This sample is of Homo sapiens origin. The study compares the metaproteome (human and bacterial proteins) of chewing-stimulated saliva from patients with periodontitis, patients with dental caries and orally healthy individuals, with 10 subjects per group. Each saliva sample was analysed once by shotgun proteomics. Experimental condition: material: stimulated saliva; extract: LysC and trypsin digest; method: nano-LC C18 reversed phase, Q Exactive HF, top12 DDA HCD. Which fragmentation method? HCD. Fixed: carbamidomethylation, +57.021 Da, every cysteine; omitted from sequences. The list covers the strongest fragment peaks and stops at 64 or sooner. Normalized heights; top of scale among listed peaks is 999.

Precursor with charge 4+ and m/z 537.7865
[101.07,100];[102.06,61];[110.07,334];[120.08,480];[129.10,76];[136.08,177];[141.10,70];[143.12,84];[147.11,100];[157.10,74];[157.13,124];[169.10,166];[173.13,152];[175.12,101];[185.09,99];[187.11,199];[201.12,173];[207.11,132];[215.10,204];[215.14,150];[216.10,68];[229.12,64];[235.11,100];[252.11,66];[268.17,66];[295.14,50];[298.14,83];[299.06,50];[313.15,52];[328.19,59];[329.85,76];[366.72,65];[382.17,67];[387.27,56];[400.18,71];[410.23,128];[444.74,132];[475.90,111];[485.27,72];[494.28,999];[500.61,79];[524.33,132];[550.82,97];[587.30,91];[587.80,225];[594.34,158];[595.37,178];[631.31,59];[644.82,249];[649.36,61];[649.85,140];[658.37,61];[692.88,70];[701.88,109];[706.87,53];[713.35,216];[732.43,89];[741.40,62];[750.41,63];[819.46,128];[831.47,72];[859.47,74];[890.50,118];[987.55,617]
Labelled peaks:
ion	m/z
immonium Q	101.07
immonium H	110.07
immonium F	120.08
int. PA-CO	141.10
int. SP-CO	157.10
int. PA	169.10
int. LS-CO	173.13
int. SP	185.09
a2	187.11
int. LS	201.12
int. SF-CO	207.11
b2	215.10
int. SQ	216.10
int. DL	229.12
int. SF	235.11
int. PSQ-H2O	295.14
int. PSQ	313.15
b3	328.19
y9^3	329.85
y6^2	366.72
y3	387.27
int. SPSQ	400.18
y7^2	410.23
y9-H2O^2	485.27
y9^2	494.28
y14^3	500.61
y4	524.33
y10^2	550.82
y11^2	594.34
y5	595.37
b6-H2O	631.31
y12-H2O^2	649.36
y12-NH3^2	649.85
y12^2	658.37
y13-H2O^2	692.88
y13^2	701.88
y6	732.43
y14-H2O^2	741.40
y14^2	750.41
y7	819.46
y8	890.50
y9	987.55
Plausible peptides:
1) VDLSFSPSQSLPASHAHLRV (prob. 0.99)
Modifications: none
Formula: C95H150N28O29
Calculated mass: 2147.1124 Da
Precursor error: +2.1 ppm
Cleavages seen: 14 of 19
Precursor neutral mass: 2147.117 Da
Order not shown by the fragments: V1-D2, S4-S6, L18-V20